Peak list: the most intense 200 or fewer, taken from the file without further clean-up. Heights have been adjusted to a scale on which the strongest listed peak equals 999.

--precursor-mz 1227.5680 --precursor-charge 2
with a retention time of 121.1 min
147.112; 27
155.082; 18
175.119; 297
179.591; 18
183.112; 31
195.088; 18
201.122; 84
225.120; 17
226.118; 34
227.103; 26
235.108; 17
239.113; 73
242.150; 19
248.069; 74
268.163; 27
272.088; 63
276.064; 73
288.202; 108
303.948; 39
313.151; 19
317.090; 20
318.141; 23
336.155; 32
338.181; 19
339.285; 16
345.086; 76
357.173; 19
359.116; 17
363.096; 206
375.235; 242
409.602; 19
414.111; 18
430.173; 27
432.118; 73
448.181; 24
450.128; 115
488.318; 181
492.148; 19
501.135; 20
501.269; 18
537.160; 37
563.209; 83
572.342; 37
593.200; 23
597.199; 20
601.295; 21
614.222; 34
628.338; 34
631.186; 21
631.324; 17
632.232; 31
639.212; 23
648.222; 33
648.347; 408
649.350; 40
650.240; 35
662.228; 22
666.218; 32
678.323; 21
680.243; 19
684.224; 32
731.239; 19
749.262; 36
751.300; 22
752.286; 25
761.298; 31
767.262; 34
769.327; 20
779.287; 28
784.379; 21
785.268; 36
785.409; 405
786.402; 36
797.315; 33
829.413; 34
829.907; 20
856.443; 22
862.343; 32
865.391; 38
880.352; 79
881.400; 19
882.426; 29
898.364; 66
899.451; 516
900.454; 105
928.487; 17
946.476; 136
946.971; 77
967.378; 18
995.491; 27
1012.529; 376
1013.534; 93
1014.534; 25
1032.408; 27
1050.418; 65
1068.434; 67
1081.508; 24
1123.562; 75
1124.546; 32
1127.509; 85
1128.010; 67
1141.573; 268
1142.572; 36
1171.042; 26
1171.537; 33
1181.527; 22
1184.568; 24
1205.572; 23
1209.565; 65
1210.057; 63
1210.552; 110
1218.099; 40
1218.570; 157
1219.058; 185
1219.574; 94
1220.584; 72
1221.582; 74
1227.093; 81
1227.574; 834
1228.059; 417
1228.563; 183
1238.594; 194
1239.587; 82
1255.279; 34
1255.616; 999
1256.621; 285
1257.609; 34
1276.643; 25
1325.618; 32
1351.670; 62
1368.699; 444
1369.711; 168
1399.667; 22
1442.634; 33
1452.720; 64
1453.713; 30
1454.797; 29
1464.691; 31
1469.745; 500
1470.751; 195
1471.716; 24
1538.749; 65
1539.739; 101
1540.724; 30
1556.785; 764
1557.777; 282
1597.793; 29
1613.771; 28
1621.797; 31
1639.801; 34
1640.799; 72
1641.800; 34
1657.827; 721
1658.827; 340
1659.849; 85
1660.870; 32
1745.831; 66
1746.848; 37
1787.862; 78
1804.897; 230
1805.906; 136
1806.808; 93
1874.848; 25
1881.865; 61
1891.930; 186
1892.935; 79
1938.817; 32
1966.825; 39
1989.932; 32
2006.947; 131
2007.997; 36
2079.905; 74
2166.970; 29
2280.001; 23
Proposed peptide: LSSC(+57.02)DSFTSTINELNHC(+57.02)LSLR [99%]
Formula: C101H164N30O37S2
Calculated monoisotopic mass: 2453.1315 Da
Error: -4.1 ppm
Intensity explained: 76%
Species: Homo sapiens
Precursor neutral mass: 2453.121 Da
Residues whose order the peaks leave open: S3-C4
Labelled peaks: 175.119 y(1) +R | 288.202 y(2) +L | 375.235 y(3) +S | 488.318 y(4) +L | 648.347 y(5) +C(+57.02) | 785.409 y(6) +H | 899.451 y(7) +N | 1012.529 y(8) +L | 1141.573 y(9) +E | 1255.616 y(10) +N | 1368.699 y(11) +I | 1469.745 y(12) +T | 1556.785 y(13) +S | 1657.827 y(14) +T | 829.413 y(14)²⁺ | 1804.897 y(15) +F | 1891.930 y(16) +S | 946.476 y(16)²⁺ | 2006.947 y(17) +D | 1127.509 y(19)²⁺ +SC(+57.02) | 1171.042 y(20)²⁺ +S | 201.122 b(2) +LS | 448.181 b(4) +SC(+57.02) | 563.209 b(5) +D | 650.240 b(6) +S | 797.315 b(7) +F | 898.364 b(8) +T | 1806.808 b(16) | 1966.825 b(17) +C(+57.02) | 2079.905 b(18) +L | 2166.970 b(19) +S | 2280.001 b(20) +L | 631.324 y(5)-NH3 | 882.426 y(7)-NH3 | 995.491 y(8)-NH3 | 1123.562 y(9)-H2O | 1124.546 y(9)-NH3 | 1238.594 y(10)-NH3 | 1351.670 y(11)-NH3 | 1452.720 y(12)-NH3 | 1538.749 y(13)-H2O | 1539.739 y(13)-NH3 | 1639.801 y(14)-H2O | 1640.799 y(14)-NH3 | 1787.862 y(15)-NH3 | 1989.932 y(17)-NH3 | 183.112 b(2)-H2O | 430.173 b(4)-H2O | 632.232 b(6)-H2O | 880.352 b(8)-H2O | 967.378 b(9)-H2O | 1068.434 b(10)-H2O | 1181.527 b(11)-H2O | 1938.817 a(17) | 1218.570 parent-H2O²⁺ | 1227.574 parent²⁺ | 235.108 internal SF | 248.069 internal SC(+57.02) | 276.064 internal C(+57.02)D | 336.155 internal SFT | 345.086 internal SC(+57.02)D-H2O | 363.096 internal SC(+57.02)D | 450.128 internal SSC(+57.02)D | 649.350 y(5) iso1 | 900.454 y(7) iso1 | 946.971 y(16)²⁺ iso1 | 1013.534 y(8) iso1 | 1014.534 y(8) iso2 | 1128.010 y(19)²⁺ iso1 | 1142.572 y(9) iso1 | 1171.537 y(20)²⁺ iso1 | 1256.621 y(10) iso1 | 1369.711 y(11) iso1 | 1453.713 y(12)-NH3 iso1 | 1470.751 y(12) iso1 | 1557.777 y(13) iso1 | 1641.800 y(14)-NH3 iso1 | 1658.827 y(14) iso1 | 1805.906 y(15) iso1 | 1892.935 y(16) iso1

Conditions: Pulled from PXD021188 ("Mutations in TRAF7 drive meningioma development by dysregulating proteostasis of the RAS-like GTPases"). Species of origin: Homo sapiens. The protease here was trypsin. For these measurements the instrument was Q Exactive HF.